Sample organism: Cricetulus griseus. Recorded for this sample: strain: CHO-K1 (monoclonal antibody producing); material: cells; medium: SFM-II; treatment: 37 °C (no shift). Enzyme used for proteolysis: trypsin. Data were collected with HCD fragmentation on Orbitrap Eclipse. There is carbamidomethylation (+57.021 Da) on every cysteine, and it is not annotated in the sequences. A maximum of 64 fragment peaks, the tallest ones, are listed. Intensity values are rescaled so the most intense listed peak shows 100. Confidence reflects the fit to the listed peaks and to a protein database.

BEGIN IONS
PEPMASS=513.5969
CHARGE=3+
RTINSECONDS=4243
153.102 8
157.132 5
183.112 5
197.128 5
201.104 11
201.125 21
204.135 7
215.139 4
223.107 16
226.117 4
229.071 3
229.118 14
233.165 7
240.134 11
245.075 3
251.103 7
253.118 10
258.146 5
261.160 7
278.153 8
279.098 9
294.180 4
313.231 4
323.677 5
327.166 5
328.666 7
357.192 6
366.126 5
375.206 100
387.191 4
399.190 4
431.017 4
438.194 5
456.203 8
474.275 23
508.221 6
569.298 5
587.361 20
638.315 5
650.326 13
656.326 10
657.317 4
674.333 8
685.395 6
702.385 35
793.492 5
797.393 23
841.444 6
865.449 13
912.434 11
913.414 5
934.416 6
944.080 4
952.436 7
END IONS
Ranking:
- EKESLSYDLVPMK (0.99)
Formula: C68H111N15O23S
Calculated mass: 1537.7698 Da
Intensity explained: 65%
Cleavages seen: 8 of 12
Stretches of unproven order: E1-K2, S4-S6, M12-K13
Matched peaks: 183.11 (int SL-H2O), 197.13 (int VP), 201.13 (int SL), 223.11 (int SY-CO), 229.12 (int DL), 240.13 (b2-H2O), 251.10 (int SY), 258.15 (b2), 278.15 (y2), 279.10 (int YD), 294.18 (y5 2+), 328.67 (b6-H2O 2+), 375.21 (y3), 387.19 (b3), 456.20 (b4-H2O), 474.28 (y4), 569.30 (b5-H2O), 587.36 (y5), 656.33 (b6-H2O), 657.32 (b6-NH3), 674.33 (b6), 702.39 (y6), 865.45 (y7), 934.42 (b8-H2O), 952.44 (b8)